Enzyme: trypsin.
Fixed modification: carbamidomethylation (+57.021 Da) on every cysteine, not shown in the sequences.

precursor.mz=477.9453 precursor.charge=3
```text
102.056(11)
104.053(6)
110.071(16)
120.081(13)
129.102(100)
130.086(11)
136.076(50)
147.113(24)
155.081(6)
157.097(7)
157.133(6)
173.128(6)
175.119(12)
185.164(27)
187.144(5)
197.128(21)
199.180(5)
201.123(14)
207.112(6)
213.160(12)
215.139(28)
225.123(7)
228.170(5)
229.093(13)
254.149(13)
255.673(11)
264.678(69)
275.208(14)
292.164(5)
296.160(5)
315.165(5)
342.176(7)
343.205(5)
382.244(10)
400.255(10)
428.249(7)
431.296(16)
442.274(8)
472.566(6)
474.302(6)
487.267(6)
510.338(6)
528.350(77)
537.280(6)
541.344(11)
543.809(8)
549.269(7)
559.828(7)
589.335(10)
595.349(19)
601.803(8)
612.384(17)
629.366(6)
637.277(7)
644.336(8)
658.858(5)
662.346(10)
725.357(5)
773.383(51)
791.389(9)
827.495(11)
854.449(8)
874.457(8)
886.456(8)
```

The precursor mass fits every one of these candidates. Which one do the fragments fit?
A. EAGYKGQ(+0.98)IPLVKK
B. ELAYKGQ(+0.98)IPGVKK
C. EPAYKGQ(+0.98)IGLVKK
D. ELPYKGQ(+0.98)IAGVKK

B, sequence ELAYKGQ(+0.98)IPGVKK. Ion types: b and y; matched: 3 for A, 10 for B, 2 for C and 4 for D.

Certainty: 99%
Peak identities: 102.056 a1 | 129.102 y1-H2O | 130.086 y1-NH3 | 136.076 imm Y | 147.113 y1 | 155.081 internal PG | 157.097 internal GV | 215.139 a2 | 225.123 b2-H2O | 228.170 internal VK | 254.149 internal PGV | 264.678 y5++ | 275.208 y2 | 292.164 internal YK | 296.160 b3-H2O | 315.165 internal KGQ(+0.98) | 382.244 internal PGVK | 428.249 internal KGQ(+0.98)I | 431.296 y4 | 528.350 y5 | 559.828 y10++ | 595.349 y11++ | 644.336 b6-H2O | 662.346 b6 | 773.383 b7-H2O | 791.389 b7 | 827.495 y8 | 886.456 b8-H2O